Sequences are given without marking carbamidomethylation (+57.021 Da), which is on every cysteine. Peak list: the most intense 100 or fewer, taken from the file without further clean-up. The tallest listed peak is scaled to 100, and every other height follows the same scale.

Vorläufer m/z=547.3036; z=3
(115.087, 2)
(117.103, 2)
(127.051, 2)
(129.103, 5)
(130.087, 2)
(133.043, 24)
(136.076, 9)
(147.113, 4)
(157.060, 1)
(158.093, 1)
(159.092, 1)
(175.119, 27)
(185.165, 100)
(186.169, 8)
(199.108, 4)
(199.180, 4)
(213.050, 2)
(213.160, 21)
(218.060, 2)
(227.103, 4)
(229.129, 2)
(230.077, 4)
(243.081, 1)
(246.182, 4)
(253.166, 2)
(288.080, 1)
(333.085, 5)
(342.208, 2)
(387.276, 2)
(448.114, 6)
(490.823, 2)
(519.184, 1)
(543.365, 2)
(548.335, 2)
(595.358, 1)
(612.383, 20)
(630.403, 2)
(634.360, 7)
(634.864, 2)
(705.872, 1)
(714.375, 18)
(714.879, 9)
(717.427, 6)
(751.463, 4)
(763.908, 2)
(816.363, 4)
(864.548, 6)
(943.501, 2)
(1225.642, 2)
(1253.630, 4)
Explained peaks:
185.165  a2
175.119  y1
133.043  imm. C(cam)
213.160  b2
612.383  y6
714.375  y13 2+
714.879  y13 2+ 13C
186.169  a2 13C
634.360  y12 2+
448.114  int. CGDD
864.548  y8-NH3
333.085  int. CGD
751.463  y7-NH3
218.060  int. CG
490.823  y9 2+
229.129  y2-NH3
634.864  y12 2+ 13C
763.908  y14 2+
158.093  y1-NH3
288.080  int. GDD
595.358  y6-NH3
Peptide call: LVCGDDVLRPGVLAR
Probability correct: 0.90
Modified residues: only the fixed ones | Elemental formula: C70H122N22O21S | Calculated mass: 1638.8876 Da | Matched intensity: 76% | Bond coverage: 6 of 14 | Measured neutral mass: 1638.889 Da

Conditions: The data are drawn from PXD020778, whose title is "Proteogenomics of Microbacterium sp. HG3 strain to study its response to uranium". The biological material was derived from Microbacterium sp. Conditions of this sample: strain: HG3. The peptides come from proteins digested with trypsin. The instrument used was Q Exactive HF.